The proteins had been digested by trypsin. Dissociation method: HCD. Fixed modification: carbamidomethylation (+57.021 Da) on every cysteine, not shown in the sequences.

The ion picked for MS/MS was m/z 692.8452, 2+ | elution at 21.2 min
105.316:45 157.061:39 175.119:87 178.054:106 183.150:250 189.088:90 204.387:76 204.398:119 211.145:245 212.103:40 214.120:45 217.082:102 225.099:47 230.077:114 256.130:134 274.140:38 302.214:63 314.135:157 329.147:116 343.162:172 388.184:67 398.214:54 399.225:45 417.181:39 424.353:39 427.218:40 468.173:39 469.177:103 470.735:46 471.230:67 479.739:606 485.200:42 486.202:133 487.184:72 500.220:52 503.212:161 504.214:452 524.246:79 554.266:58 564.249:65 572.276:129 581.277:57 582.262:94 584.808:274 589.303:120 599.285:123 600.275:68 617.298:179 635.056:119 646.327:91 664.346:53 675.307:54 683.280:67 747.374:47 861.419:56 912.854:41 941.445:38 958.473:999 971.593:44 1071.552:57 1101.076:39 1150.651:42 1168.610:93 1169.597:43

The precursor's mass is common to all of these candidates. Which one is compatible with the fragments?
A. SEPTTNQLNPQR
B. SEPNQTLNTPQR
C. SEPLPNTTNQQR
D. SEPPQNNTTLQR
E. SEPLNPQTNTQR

Candidate C.

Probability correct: 0.99
Peaks accounted for:
y1+: 175.119
a2+: 189.088
b2+: 217.082
b3+: 314.135
a4+: 399.225
b4+: 427.218
y8-H2O++: 470.735
y8-NH3++: 471.230
y8++: 479.739
y10++: 584.808
y5+: 646.327
y6+: 747.374
y7+: 861.419
y8-NH3+: 941.445
y8+: 958.473
y9+: 1071.552
y10+: 1168.610